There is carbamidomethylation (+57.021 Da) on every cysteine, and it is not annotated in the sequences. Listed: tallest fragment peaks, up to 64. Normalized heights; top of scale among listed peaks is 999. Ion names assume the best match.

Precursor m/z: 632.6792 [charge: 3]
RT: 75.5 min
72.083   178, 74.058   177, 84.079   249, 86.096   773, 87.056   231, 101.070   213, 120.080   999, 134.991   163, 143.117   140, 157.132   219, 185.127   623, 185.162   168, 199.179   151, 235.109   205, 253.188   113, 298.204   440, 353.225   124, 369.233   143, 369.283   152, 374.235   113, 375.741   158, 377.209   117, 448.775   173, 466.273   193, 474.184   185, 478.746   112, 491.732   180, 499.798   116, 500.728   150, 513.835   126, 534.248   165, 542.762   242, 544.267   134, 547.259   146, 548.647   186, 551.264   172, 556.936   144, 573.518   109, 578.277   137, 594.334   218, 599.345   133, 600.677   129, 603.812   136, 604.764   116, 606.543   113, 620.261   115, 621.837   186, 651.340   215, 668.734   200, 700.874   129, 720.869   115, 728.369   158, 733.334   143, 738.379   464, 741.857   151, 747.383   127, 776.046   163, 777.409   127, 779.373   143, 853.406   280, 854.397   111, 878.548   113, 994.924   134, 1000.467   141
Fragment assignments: 74.058 y1²⁺, 374.235 y3, 594.334 y5, 651.340 y6, 738.379 y7, 853.406 y8, 1000.467 y9, 500.728 y9²⁺, 551.264 y10²⁺, 185.127 b2, 448.775 b9²⁺, 491.732 y9-H2O²⁺, 741.857 y14-NH3²⁺, 878.548 b9-H2O, 157.132 a2, 72.083 imm. V, 84.079 imm. K-NH3, 86.096 imm. L/I, 87.056 imm. N, 120.080 imm. F
Peptide matches:
#1 LALVGK[Carbamyl]GLTFDSGGYNIK [40%]
Measured neutral mass: 1895.016 Da

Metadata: Species: Morus alba. Sample details: material: suspension culture cells; extract: total protein, phenol extraction, tryptic digest. Digestion was done with trypsin. Instrument: 6550 iFunnel Q-TOF LC/MS, CID.